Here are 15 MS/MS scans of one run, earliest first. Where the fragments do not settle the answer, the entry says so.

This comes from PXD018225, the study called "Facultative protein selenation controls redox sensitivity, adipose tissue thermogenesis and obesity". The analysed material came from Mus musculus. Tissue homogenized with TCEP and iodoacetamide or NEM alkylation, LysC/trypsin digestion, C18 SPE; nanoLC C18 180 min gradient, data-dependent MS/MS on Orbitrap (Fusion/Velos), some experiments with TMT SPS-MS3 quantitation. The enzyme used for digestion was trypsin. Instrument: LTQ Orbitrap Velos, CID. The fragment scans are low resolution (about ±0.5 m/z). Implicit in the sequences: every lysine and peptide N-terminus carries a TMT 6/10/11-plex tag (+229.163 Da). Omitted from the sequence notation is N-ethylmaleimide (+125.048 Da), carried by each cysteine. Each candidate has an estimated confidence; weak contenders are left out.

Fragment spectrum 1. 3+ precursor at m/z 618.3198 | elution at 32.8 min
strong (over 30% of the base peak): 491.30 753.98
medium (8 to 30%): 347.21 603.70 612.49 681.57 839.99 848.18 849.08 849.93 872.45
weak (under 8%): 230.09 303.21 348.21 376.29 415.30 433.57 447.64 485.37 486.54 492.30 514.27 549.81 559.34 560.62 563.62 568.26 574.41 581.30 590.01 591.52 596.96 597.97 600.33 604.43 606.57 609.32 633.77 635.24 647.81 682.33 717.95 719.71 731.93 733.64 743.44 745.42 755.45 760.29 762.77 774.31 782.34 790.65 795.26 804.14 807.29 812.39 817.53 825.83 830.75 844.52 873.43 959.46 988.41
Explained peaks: {"347.21": "y3", "559.34": "y5", "812.39": "y8", "959.46": "y9", "415.30": "b2", "514.27": "b3", "743.44": "b5", "647.81": "b10^2", "753.98": "b12^2", "839.99": "b14^2", "612.49": "parent-H2O^3"}
Peptide: NAVTQEFGPVPDTAR + a sodium ion in place of a proton (+21.982 Da) (site open) [0.40]; or other [0.60]
Neutral mass: 1851.938 Da

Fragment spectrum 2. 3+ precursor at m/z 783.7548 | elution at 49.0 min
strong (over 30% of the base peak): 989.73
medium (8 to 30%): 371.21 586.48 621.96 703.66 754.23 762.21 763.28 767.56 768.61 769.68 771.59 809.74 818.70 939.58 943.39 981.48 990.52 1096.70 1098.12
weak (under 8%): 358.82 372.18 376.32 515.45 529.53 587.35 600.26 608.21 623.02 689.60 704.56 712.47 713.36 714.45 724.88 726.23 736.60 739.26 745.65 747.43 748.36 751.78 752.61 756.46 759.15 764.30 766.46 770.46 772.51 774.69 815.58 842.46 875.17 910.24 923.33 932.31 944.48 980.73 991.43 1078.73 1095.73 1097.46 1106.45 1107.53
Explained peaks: {"371.21": "y3", "600.26": "y5", "713.36": "y6", "842.46": "y7", "943.39": "y8", "1106.45": "y9", "586.48": "b5^2", "621.96": "b6^2", "703.66": "b7^2", "754.23": "b8^2", "818.70": "b9^2", "989.73": "b12^2", "372.18": "y3+i", "944.48": "y8+i"}
Peptide: KEICNAYTELNDPVR with an M+1 precursor [0.99]
Mods: only the fixed ones
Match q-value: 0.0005
Neutral mass: 2348.243 Da (M+1 peak)
Order not shown by the fragments: K1-N5, N11-D12, P13-R15

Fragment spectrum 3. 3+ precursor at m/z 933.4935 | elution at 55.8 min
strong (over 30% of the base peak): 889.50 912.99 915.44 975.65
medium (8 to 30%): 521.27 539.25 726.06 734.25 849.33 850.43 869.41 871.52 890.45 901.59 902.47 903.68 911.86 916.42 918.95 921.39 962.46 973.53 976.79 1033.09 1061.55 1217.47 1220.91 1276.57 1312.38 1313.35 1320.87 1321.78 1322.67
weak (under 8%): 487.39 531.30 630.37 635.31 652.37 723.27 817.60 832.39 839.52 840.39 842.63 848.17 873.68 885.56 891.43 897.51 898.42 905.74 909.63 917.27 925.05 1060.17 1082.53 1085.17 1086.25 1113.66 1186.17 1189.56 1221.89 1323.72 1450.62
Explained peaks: {"902.47": "y6", "973.53": "y7", "487.39": "y7^2", "1189.56": "y9", "1276.57": "y10", "1450.62": "y12", "726.06": "y12^2", "869.41": "y15^2", "918.95": "y16^2", "975.65": "y17^2", "1033.09": "y18^2", "1082.53": "y19^2", "1220.91": "y21^2", "635.31": "b3", "734.25": "b4", "849.33": "b5", "962.46": "b6", "1061.55": "b7", "912.99": "b15^2", "832.39": "b5-NH3", "850.43": "b5+i"}
Peptide: QNYVDLVSSLSSSSEAPSQ(deam)GKR [0.90]
Mods: deamidation on Q19
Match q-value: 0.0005
Neutral mass: 2797.459 Da
Order not shown by the fragments: N2-Y3, S8-L10, S14-E15, P17-R22

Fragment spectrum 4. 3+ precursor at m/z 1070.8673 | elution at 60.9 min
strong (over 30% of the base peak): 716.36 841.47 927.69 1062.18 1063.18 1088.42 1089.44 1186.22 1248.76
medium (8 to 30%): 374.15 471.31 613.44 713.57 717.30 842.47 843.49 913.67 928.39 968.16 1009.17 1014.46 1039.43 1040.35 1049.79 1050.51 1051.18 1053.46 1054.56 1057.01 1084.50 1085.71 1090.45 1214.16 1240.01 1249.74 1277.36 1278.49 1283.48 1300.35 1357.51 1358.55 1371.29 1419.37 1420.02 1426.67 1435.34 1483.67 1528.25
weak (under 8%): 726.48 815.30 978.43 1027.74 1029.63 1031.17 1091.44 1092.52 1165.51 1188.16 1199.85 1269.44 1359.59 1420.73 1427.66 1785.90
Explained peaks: {"374.15": "y4", "716.36": "y8", "1088.42": "y12", "1357.51": "y15", "1785.90": "y19", "471.31": "b2", "613.44": "b4", "726.48": "b5", "841.47": "b6", "1084.50": "b8", "713.57": "b12^2", "927.69": "b16^2", "1062.18": "b19^2", "1419.37": "b27^2", "1014.46": "y11-NH3", "1053.46": "b19-NH3^2 or b19-H2O^2", "717.30": "y8+i", "1089.44": "y12+i", "1358.55": "y15+i"}
Peptide: LQAALDNEAGGRPAMEPGN(deam)GSLDLGGDAAGR [0.40]; or other [0.60]
Neutral mass: 3209.580 Da

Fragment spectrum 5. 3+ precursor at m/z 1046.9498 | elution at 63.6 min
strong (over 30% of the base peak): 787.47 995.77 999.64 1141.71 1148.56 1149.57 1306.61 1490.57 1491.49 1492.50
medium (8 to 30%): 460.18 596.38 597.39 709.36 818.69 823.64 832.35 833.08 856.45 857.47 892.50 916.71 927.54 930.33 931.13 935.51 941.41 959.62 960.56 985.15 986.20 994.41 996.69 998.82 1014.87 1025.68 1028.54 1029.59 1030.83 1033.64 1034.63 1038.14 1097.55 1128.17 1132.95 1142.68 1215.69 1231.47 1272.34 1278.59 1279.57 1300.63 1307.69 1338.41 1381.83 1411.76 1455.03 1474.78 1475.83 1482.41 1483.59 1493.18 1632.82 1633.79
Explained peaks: {"596.38": "y3", "709.36": "y4", "856.45": "y5", "927.54": "y6", "1028.54": "y7", "1474.78": "y11", "916.71": "y12^2", "995.77": "y14^2", "1411.76": "y19^2", "941.41": "y19^3", "1033.64": "b5", "1148.56": "b6", "1306.61": "b8", "832.35": "b9^2", "1215.69": "b16^2", "1381.83": "b19^2", "460.18": "y10^3 or b4^2", "1141.71": "y8 or b15^2", "1278.59": "y9 or a8", "597.39": "y3+i", "1029.59": "y7+i", "1034.63": "b5+i", "1149.57": "b6+i", "1307.69": "b8+i", "1475.83": "y11+i"}
Peptide: SFPKDDASKPVHLTAFLGYK with an M+1 precursor [0.99]
Mods: only the fixed ones
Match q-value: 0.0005
Neutral mass: 3137.828 Da (M+1 peak)
Order not shown by the fragments: F2-D5, A7-S8, P10-L13, G18-Y19

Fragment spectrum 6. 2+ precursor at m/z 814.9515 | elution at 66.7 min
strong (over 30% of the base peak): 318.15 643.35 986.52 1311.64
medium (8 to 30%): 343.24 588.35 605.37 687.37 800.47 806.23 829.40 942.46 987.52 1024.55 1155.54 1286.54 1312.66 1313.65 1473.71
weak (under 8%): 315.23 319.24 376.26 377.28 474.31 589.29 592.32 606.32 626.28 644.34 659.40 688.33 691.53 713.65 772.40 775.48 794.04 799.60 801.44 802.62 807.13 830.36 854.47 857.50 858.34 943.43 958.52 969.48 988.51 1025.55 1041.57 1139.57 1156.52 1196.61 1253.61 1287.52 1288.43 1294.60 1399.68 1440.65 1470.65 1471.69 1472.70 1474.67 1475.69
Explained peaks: {"318.15": "y2", "643.35": "y5", "829.40": "y7", "942.46": "y8", "1041.57": "y9", "1155.54": "y10", "1286.54": "y11", "343.24": "b1", "474.31": "b2", "588.35": "b3", "687.37": "b4", "800.47": "b5", "857.50": "b6", "986.52": "b7", "1196.61": "b9", "1311.64": "b10", "626.28": "y5-NH3", "1024.55": "y9-NH3", "969.48": "b7-NH3", "1294.60": "b10-NH3", "315.23": "a1", "659.40": "a4", "958.52": "a7", "806.23": "parent-H2O^2", "589.29": "b3+i", "644.34": "y5+i", "688.33": "b4+i", "801.44": "b5+i", "830.36": "y7+i", "858.34": "b6+i", "943.43": "y8+i", "987.52": "b7+i", "1025.55": "y9-NH3+i", "1156.52": "y10+i", "1287.52": "y11+i", "1312.66": "b10+i"}
Peptide: IMNVIGEPIDE(me)R [0.60]; or IMNVIGEPIDER(me) [0.30]
Same sequence; the site is what is uncertain.
Neutral mass: 1627.888 Da

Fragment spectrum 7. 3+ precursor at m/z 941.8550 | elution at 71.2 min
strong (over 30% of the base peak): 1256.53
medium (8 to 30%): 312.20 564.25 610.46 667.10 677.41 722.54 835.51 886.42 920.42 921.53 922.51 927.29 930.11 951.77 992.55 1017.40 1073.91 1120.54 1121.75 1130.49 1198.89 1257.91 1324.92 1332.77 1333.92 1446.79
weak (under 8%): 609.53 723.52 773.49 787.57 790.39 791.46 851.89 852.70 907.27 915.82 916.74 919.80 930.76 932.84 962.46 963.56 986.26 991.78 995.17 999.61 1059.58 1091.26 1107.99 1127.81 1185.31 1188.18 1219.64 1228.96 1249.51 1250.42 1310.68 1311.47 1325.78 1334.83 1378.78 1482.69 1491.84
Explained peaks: {"312.20": "y2", "564.25": "y4", "677.41": "y5", "790.39": "y6", "921.53": "y7", "992.55": "y8", "1120.54": "y9", "1249.51": "y10", "930.76": "y15^2", "1228.96": "y20^2", "609.53": "b3", "722.54": "b4", "835.51": "b5", "963.56": "b6", "610.46": "b8^2", "1332.77": "b9", "667.10": "b9^2", "787.57": "b11^2", "951.77": "b14^2", "1017.40": "b15^2", "1073.91": "b16^2", "1130.49": "b17^2", "1198.89": "b18^2", "1256.53": "b19^2", "1324.92": "b20^2", "773.49": "y6-NH3", "922.51": "y7+i", "1250.42": "y10+i"}
Peptide: HLEILQQQLLQEQAMLLHDHR with an M+1 precursor [0.85]; or HLEILQQQLLQEQ(deam)AMLLHDHR [0.10]; or HLEILQQQLLQ(deam)EQAMLLHDHR [0.05]
The extra dalton could be deamidation or an isotope peak.
Mods: only the fixed ones
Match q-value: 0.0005
Neutral mass: 2822.543 Da (M+1 peak)
Order not shown by the fragments: L2-E3, L10-Q11

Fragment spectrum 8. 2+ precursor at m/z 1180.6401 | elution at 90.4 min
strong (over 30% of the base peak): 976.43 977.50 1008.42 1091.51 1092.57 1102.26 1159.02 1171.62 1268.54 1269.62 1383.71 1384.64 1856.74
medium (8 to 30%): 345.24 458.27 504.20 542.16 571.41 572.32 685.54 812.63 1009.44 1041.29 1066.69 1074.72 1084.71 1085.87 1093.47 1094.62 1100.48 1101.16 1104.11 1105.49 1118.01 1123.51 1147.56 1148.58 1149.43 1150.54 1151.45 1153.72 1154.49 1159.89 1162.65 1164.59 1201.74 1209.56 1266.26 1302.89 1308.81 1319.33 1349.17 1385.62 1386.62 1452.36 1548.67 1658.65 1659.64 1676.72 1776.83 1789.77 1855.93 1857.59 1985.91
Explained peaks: {"504.20": "y4", "976.43": "y6", "1091.51": "y7", "1008.42": "y14^2", "345.24": "b1", "458.27": "b2", "571.41": "b3", "812.63": "b5", "1153.72": "b7", "1268.54": "b8", "1383.71": "b9", "1855.93": "b11", "1658.65": "y11-NH3", "977.50": "y6+i", "1269.62": "b8+i", "1659.64": "y11-NH3+i"}
Peptide: DLILQCLDDKDESIR with an M+1 precursor [0.95]
Mods: only the fixed ones
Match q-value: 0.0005
Neutral mass: 2359.266 Da (M+1 peak)
Order not shown by the fragments: L4-Q5, C6-L7, K10-D11, E12-R15

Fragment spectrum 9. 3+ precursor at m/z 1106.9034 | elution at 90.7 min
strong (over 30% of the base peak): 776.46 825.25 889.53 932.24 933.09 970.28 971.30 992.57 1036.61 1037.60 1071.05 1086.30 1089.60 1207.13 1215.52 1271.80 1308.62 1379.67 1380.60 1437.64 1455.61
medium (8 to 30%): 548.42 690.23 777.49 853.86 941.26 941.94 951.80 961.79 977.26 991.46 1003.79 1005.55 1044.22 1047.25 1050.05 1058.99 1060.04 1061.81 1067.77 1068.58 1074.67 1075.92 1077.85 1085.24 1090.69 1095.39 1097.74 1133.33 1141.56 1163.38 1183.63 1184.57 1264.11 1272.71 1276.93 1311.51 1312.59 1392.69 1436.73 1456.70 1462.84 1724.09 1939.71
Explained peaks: {"548.42": "y3", "776.46": "y4", "889.53": "y5", "1036.61": "y6", "1183.63": "y7", "1455.61": "y10", "941.94": "y14^2", "970.28": "y15^2", "1005.55": "y16^2", "1163.38": "y19^2", "1207.13": "y20^2", "1264.11": "y21^2", "992.57": "b8", "1308.62": "b11", "1379.67": "b12", "1436.73": "b13", "932.24": "b17^2", "1003.79": "b19^2", "1141.56": "b21^2", "1215.52": "b22^2", "1271.80": "b23^2", "1058.99": "b20-H2O^2", "1462.84": "b26-H2O^2", "777.49": "y4+i", "1037.60": "y6+i", "1184.57": "y7+i", "1456.70": "y10+i"}
Peptide: HTGPGILSMANAGPNTNGSQFFICTAK with an M+1 precursor [0.85]; or other [0.15]
Mods: only the fixed ones
Neutral mass: 3317.688 Da (M+1 peak)
Order not shown by the fragments: H1-I6, M9-N11, P14-N17, G18-S19, T25-K27

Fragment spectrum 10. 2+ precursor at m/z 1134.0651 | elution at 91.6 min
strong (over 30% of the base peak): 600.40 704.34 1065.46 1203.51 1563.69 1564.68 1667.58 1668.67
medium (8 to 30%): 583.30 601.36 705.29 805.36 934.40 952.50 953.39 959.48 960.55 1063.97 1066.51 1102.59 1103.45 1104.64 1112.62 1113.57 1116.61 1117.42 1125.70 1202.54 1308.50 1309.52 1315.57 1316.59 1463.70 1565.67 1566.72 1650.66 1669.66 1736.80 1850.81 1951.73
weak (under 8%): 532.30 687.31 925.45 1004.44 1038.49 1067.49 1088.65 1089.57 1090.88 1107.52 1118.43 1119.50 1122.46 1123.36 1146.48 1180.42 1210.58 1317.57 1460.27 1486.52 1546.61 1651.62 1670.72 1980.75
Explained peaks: {"600.40": "y5", "959.48": "y8", "1088.65": "y9", "1202.54": "y11", "1315.57": "y12", "1563.69": "y14", "925.45": "y17^2", "532.30": "b3", "704.34": "b5", "805.36": "b6", "952.50": "b7", "1065.46": "b8", "1122.46": "b9", "1308.50": "b11", "1667.58": "b14", "583.30": "y5-NH3", "1546.61": "y14-NH3", "687.31": "b5-NH3", "934.40": "b7-H2O", "1104.64": "b9-H2O", "1650.66": "b14-NH3", "601.36": "y5+i", "705.29": "b5+i", "1066.51": "b8+i", "1651.62": "b14-NH3+i"}
Peptide: STNGDTFLGGEDFD(-h2o)QALLR [0.40]; or STNGDTFLGGED(-h2o)FDQALLR [0.40]; or other [0.20]
Same sequence; the site is what is uncertain.
Neutral mass: 2266.116 Da

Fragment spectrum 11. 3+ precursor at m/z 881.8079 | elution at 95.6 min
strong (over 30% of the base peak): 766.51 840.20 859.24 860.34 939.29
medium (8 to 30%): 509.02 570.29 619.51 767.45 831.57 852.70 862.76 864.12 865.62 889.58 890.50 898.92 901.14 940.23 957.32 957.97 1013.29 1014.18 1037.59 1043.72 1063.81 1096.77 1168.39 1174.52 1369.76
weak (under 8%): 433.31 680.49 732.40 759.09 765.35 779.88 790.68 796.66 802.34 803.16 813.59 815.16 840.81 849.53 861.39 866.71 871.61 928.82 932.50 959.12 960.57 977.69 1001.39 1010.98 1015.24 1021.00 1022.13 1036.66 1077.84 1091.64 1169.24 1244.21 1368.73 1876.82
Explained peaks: {"570.29": "y3", "766.51": "y5", "865.62": "y6", "433.31": "y6^2", "1077.84": "y8", "1091.64": "b7", "840.20": "b12^2", "889.58": "b13^2", "1876.82": "b14", "939.29": "b14^2", "767.45": "y5+i", "866.71": "y6+i"}
Peptide: QNLYDLDEDDDIVVPVPPK with an M+1 precursor [0.60]; or QN(deam)LYDLDEDDDIVVPVPPK [0.20]; or Q(deam)NLYDLDEDDDIVVPVPPK [0.05]; or other [0.15]
The extra dalton could be deamidation or an isotope peak.
Neutral mass: 2642.402 Da (M+1 peak)

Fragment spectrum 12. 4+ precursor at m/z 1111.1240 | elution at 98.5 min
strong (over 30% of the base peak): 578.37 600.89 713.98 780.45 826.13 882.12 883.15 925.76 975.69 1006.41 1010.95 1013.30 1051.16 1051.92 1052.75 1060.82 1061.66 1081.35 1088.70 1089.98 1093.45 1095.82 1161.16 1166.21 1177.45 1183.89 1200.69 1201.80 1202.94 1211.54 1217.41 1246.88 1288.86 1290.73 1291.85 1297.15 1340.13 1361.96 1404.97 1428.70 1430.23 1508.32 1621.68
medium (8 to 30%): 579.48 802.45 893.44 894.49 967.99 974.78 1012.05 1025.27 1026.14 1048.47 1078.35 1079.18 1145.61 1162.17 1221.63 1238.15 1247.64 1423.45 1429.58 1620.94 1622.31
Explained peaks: {"578.37": "y3", "780.45": "y5", "893.44": "y6", "1006.41": "y7", "1177.45": "y9", "1290.73": "y10", "967.99": "y14^2", "1025.27": "y15^2", "1211.54": "y19^2", "1246.88": "y20^2", "1508.32": "y25^2", "1621.68": "y27^2", "1081.35": "y27^3", "802.45": "b3", "1200.69": "b7", "600.89": "b7^2", "713.98": "b9^2", "975.69": "b14^2", "1061.66": "b16^2", "1340.13": "b22^2", "1183.89": "b28^3", "1221.63": "b29^3", "1288.86": "b31^3", "1238.15": "y20-NH3^2 or y20-H2O^2", "579.48": "y3+i", "1201.80": "b7+i"}
Peptide: QSKPVTTPEEIAQ(-nh3)VATISANGDKDIGNIISDAMK [0.60]; or QSKPVTTPEEIAQVATISAN(-nh3)GDKDIGNIISDAMK [0.05]; or other [0.35]
Same sequence; the site is what is uncertain.
Neutral mass: 4440.467 Da

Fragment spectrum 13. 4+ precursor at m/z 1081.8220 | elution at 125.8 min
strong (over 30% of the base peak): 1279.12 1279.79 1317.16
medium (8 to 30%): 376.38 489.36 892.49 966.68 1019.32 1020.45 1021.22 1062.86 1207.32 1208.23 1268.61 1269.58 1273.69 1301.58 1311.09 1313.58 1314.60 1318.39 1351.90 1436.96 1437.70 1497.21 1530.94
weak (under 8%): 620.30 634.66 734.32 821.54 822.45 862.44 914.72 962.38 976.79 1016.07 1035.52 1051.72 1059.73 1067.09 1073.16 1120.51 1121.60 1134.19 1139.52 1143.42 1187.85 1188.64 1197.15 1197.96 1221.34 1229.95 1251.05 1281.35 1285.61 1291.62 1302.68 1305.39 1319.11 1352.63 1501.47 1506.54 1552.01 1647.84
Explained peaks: {"376.38": "y1", "489.36": "y2", "620.30": "y3", "734.32": "y4", "821.54": "y5", "892.49": "y6", "1120.51": "y7", "1143.42": "b9", "1313.58": "b11", "1019.32": "b16^2", "1207.32": "b19^2", "1301.58": "b21^2", "1351.90": "b22^2", "1436.96": "b24^2", "1501.47": "b25^2", "1552.01": "b26^2", "1497.21": "y23-H2O^2 or y23-NH3^2", "1314.60": "b11+i"}
Peptide: QGQSLGDLDGIPVAVKDNFSTTGIETTCASNMLK with an M+1 precursor [0.85]; or QGQSLGDLDGIPVAVKDN(deam)FSTTGIETTCASNMLK [0.10]
The extra dalton could be deamidation or an isotope peak.
Mods: only the fixed ones
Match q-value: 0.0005
Neutral mass: 4323.259 Da (M+1 peak)
Order not shown by the fragments: Q1-D9, G10-I11, P12-K16, D17-F19, S20-T21, G23-I24

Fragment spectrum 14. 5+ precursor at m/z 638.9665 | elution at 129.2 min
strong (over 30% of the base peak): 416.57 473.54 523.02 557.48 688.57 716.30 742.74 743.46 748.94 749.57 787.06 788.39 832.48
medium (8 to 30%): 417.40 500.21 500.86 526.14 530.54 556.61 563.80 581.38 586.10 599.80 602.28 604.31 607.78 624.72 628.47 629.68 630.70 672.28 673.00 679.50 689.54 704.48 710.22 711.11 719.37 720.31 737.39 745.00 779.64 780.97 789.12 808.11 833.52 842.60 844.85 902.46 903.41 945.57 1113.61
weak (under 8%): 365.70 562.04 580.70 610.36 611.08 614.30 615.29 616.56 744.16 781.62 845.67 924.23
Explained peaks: {"365.70": "y4^2", "530.54": "y7^2", "580.70": "y8^2", "688.57": "y10^2", "745.00": "y11^2", "788.39": "y12^2", "844.85": "y13^2", "924.23": "y15^2", "716.30": "y18^3", "787.06": "y20^3", "604.31": "b4", "719.37": "b5", "832.48": "b6", "945.57": "b7", "808.11": "b14^2", "615.29": "y3-H2O", "742.74": "b13-H2O^2", "842.60": "b15-H2O^2", "720.31": "b5+i", "833.52": "b6+i"}
Peptide: FGGIDILVNNASAISLTNTLDTPTKR with an M+1 precursor [0.90]
Mods: only the fixed ones
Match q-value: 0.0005
Neutral mass: 3189.796 Da (M+1 peak)
Order not shown by the fragments: F1-I4, N9-A11, S12-A13, T17-N18, L20-T22, P23-R26

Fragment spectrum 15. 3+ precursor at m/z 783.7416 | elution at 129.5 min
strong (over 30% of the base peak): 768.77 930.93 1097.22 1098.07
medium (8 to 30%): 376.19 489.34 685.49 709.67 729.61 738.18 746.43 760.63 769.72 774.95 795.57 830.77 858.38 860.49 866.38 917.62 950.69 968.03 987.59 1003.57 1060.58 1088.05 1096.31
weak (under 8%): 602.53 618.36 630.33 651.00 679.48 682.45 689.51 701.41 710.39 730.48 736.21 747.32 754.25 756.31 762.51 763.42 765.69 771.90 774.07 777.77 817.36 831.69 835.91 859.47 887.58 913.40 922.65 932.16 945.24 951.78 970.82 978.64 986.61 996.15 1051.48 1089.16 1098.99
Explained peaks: no ion series assigned
Peptide: no peptide assigned
Neutral mass: 2348.203 Da